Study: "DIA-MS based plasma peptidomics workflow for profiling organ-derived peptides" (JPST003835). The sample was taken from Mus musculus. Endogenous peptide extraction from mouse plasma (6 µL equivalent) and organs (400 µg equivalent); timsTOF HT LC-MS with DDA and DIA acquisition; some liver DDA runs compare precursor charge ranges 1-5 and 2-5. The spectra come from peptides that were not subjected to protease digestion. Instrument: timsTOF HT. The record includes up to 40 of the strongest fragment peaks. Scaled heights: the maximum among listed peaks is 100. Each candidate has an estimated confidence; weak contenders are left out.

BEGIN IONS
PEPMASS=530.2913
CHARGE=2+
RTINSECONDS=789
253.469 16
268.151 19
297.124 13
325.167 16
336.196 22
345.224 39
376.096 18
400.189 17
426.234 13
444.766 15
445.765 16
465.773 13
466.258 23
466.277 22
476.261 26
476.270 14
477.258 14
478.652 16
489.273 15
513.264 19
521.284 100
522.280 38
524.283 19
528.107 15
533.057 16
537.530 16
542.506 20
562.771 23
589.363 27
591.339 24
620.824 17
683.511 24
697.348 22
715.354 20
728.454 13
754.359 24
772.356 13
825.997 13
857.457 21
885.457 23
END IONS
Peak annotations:
- 345.224: y3 +GLR
- 476.261: y4 +M
- 465.773: y8²⁺
- 715.354: b6
- 885.457: b8 +GL
- 297.124: b3-H2O
- 697.348: b6-H2O
- 754.359: b7-H2O
- 521.284: precursor-H2O²⁺
Putative peptide: EGQRIMGLR
Chance of being right: 0.95
Monoisotopic mass: 1058.5655 Da
Share of listed intensity explained: 33%
Cleavages seen: 4 of 8
Neutral mass: 1058.568 Da
Residues the ladder does not order: G2-I5, G7-L8